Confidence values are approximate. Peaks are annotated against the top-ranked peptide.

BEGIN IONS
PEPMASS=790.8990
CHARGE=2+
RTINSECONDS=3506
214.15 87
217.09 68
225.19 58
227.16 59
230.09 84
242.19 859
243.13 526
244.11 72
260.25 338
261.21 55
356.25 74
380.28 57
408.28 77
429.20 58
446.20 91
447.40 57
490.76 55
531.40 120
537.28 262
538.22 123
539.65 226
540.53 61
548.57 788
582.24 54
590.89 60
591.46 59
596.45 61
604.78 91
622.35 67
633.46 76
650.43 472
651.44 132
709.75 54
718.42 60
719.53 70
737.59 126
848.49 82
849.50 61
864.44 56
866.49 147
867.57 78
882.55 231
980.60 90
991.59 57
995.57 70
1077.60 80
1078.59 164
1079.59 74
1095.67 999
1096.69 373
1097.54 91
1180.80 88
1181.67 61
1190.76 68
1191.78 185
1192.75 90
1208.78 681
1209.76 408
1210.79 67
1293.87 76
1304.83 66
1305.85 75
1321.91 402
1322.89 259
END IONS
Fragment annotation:
| m/z | ion |
|---|---|
| 214.15 | b2 |
| 242.19 | y2-H2O |
| 260.25 | y2 |
| 356.25 | y3-NH3 |
| 380.28 | a4 |
| 408.28 | b4 |
| 537.28 | b5 |
| 538.22 | b5 isotope |
| 548.57 | b10 2+ |
| 622.35 | a6 |
| 633.46 | b6-NH3 |
| 650.43 | b6 |
| 651.44 | b6 isotope |
| 719.53 | b7-H2O |
| 737.59 | b7 |
| 848.49 | b8-H2O |
| 866.49 | b8 |
| 867.57 | b8 isotope |
| 980.60 | b9 |
| 1077.60 | b10-H2O |
| 1078.59 | b10-NH3 |
| 1079.59 | b10-NH3 isotope |
| 1095.67 | b10 |
| 1096.69 | b10 isotope |
| 1190.76 | b11-H2O |
| 1191.78 | b11-NH3 |
| 1192.75 | b11-NH3 isotope |
| 1208.78 | b11 |
| 1209.76 | b11 isotope |
| 1304.83 | b12-NH3 |
| 1321.91 | b12 |
| 1322.89 | b12 isotope |
Peptide call: NVGHEISENDLLQL
Reliability: very strong, 99%
Modifications: none | Monoisotopic mass: 1579.7842 Da | Explained intensity: 73% | Bonds covered: 10 of 13 | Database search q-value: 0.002 | Observed mass: 1579.783 Da | Cleavage: one end was not made by the enzyme | Order not shown by the fragments: N1-V2, G3-H4, Q13-L14

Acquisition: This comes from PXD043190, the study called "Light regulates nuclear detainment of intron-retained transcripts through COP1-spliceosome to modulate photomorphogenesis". The material is from Arabidopsis thaliana. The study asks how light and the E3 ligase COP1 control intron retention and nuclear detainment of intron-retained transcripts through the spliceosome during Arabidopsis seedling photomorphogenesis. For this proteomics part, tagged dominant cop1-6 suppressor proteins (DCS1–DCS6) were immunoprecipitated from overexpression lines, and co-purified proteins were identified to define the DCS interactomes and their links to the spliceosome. The sample: genotype: DCS4 overexpression (Flag tag); treatment: immunoprecipitation bait DCS4 (Flag tag). enzyme=trypsin. Instrument used: Orbitrap Fusion. Fragmentation used: HCD. Fragment tolerance: 0.5 m/z.